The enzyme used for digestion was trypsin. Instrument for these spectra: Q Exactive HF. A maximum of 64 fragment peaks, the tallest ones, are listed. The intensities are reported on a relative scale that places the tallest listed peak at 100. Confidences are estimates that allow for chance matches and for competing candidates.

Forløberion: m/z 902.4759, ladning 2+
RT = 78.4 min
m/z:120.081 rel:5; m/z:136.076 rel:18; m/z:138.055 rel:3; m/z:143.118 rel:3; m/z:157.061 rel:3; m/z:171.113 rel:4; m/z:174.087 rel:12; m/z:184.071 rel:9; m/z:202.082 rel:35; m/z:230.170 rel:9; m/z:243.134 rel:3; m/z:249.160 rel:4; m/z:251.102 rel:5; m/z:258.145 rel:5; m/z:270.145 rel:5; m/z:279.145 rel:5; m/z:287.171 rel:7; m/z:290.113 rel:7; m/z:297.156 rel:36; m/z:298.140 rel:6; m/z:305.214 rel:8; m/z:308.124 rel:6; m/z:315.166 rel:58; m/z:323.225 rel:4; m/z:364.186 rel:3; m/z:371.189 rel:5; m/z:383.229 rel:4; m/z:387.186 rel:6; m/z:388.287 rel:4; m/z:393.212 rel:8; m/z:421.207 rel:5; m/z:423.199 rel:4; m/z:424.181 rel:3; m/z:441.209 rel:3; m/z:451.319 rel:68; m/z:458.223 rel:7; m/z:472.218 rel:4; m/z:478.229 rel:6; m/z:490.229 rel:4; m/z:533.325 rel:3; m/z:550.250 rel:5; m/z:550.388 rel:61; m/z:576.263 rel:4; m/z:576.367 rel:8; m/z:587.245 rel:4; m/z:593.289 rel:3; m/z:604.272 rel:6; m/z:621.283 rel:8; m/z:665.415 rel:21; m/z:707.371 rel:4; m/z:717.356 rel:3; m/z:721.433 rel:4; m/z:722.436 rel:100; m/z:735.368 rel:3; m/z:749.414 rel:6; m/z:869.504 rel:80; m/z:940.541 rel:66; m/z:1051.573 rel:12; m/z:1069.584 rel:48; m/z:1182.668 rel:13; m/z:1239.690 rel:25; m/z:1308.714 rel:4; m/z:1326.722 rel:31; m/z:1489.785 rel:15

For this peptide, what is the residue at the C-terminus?
Residue: lysine (K).

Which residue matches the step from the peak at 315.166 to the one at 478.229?
Between the peaks lies a gap of 163.063, matching tyrosine (Y), for which the residue mass is 163.063.

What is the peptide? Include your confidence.
NSIYSGLEAFGDVK[TMTpro]
Chance of being right: 99%

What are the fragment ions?
120.08 imm(F), 136.08 imm(Y), 143.12 internal GL-CO, 171.11 internal GL, 174.09 a2, 184.07 b2-H2O, 202.08 b2, 243.13 internal LE, 251.10 internal YS, 258.15 internal SGL, 287.17 a3, 290.11 internal YSG-H2O, 297.16 b3-H2O, 298.14 b3-NH3, 305.21 cleaved tag, 308.12 internal YSG, 315.17 b3, 364.19 internal SIY, 387.19 internal SGLE, 421.21 internal IYSG, 451.32 y1, 478.23 b4, 550.39 y2, 604.27 b6-H2O, 665.42 y3, 707.37 a7, 717.36 b7-H2O, 722.44 y4, 735.37 b7, 869.50 y5, 940.54 y6, 1051.57 y7-H2O, 1069.58 y7, 1182.67 y8, 1239.69 y9, 1308.71 y10-H2O, 1326.72 y10, 1489.79 y11